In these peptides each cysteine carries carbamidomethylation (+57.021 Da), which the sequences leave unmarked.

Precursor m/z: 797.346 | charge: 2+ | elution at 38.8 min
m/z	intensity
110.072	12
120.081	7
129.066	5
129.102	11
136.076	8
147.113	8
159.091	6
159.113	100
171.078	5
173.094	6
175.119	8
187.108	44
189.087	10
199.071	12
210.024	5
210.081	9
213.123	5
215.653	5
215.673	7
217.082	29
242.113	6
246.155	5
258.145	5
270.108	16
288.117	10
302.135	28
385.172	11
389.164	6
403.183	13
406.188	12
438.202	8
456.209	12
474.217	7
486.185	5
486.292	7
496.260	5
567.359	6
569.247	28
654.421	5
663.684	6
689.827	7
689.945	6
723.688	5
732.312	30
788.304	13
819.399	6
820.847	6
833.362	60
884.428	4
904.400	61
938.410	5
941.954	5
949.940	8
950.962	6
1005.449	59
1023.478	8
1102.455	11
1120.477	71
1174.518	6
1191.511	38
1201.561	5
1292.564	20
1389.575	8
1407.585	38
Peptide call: SVDTADTATYYCAR (secure)
Modifications: only the fixed ones
Calculated mass: 1592.6777 Da
Explained intensity: 77%
Backbone bonds with an ion: 12 of 13
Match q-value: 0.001
Precursor neutral mass: 1592.677 Da
Residues whose order the peaks leave open: S1-V2
Labelled peaks: imm Y = 136.076 | a2 = 159.113 | internal-TA = 173.094 | y1 = 175.119 | b2 = 187.108 | internal-DT-CO = 189.087 | internal-DT-H2O = 199.071 | internal-DT = 217.082 | y2 = 246.155 | internal-DTA-H2O = 270.108 | internal-DTA = 288.117 | b3 = 302.135 | b4-H2O = 385.172 | y3-NH3 = 389.164 | b4 = 403.183 | y3 = 406.188 | b5-H2O = 456.209 | b5 = 474.217 | y4 = 569.247 | y5 = 732.312 | y6 = 833.362 | y7 = 904.400 | y8 = 1005.449 | y9-H2O = 1102.455 | y9 = 1120.477 | y10 = 1191.511 | y11 = 1292.564 | y12-H2O = 1389.575 | y12 = 1407.585

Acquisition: The origin of the sample is Mus musculus. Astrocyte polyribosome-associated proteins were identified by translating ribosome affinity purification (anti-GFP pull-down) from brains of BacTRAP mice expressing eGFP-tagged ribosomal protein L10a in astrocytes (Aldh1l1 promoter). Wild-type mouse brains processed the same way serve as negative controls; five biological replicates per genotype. Cleaved with trypsin. Mass spectrometer: Q Exactive HF. Fragmentation method: HCD.